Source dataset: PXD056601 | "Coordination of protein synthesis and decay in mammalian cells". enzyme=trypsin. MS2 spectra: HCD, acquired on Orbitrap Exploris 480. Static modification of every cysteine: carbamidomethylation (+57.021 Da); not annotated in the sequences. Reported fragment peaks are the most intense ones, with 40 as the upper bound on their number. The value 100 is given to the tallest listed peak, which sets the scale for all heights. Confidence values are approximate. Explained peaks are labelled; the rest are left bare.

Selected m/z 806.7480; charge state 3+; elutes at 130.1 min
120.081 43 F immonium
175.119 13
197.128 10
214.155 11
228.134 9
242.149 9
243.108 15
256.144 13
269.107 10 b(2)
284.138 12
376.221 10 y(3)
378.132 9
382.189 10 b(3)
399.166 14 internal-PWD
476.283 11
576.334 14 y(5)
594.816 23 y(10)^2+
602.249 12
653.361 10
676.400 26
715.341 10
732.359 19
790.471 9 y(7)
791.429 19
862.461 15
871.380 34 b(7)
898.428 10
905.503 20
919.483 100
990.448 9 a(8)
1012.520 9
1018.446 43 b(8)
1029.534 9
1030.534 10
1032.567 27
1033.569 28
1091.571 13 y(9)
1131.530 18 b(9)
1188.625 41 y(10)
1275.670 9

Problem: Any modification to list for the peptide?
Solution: No, there is none to report.

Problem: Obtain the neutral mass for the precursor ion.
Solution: Neutral mass = 3 × (m/z − 1.00728) = 2417.222 Da.

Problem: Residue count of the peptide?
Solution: It contains 20 residues.

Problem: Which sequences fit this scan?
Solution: MHITLCDFIVPWDTLSITQK
ID confidence: almost certain
Likely interfering peptide: QLTEM[Oxidation]LPSILNQLGADSLTSLR, charge 3, m/z 806.10; its peaks: 175.119 is y(1); 242.149 is b(2); 476.283 is y(4); 676.400 is y(6); 732.359 is b(6); 791.429 is y(7); 862.461 is y(8); 919.483 is y(9); 1029.534 is b(9); 1032.567 is y(10)